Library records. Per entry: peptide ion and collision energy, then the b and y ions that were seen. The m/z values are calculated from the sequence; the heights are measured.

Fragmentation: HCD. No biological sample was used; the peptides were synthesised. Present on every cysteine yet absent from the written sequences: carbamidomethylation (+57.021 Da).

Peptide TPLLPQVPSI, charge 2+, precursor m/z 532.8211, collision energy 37
132.102,17.4 [y1]|199.108,10.0 [b2]|219.134,33.2 [y2]|312.192,76.0 [b3]|316.187,100.0 [y3]|
425.276,65.0 [b4]|650.387,25.8 [b6]|749.456,11.8 [b7]

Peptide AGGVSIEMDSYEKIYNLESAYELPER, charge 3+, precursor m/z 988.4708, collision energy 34
175.119,75.5 [y1]|186.087,15.0 [b3]|285.156,18.1 [b4]|372.188,46.4 [b5]|401.214,90.4 [y3]|
514.298,84.9 [y4]|643.341,34.0 [y5]|806.404,55.0 [y6]|877.441,47.2 [y7]|964.473,100.0 [y8]|
1093.516,99.8 [y9]|1206.600,38.2 [y10]|1320.643,60.0 [y11]|1483.706,82.3 [y12]|1596.790,33.7 [y13]

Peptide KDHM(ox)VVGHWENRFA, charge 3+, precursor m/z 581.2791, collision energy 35
237.123,12.8 [y2]|244.129,27.1 [b2]|381.188,9.2 [b3]|393.224,4.0 [y3]|460.724,8.6 [b8++]|
480.228,25.7 [y7++]|507.267,38.0 [y4]|508.738,15.0 [y8++]|558.273,15.0 [y9++]|607.807,6.4 [y10++]|
627.292,4.5 [b5]|636.310,72.2 [y5]|681.325,8.1 [y11++]|726.360,3.5 [b6]|749.854,7.1 [y12++]|
783.382,8.9 [b7]|807.368,7.1 [y13++]|822.389,100.0 [y6]|920.441,18.5 [b8]|959.448,12.1 [y7]|
1016.470,24.7 [y8]|1115.538,15.4 [y9]|1214.607,7.1 [y10]

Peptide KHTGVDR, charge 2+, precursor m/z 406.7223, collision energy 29
175.119,33.7 [y1]|266.161,14.3 [b2]|290.146,1.3 [y2]|342.675,60.3 [y6++]|367.209,1.7 [b3]|
389.214,7.5 [y3]|446.236,28.0 [y4]|547.283,100.0 [y5]|638.326,1.7 [b6]|684.342,38.4 [y6]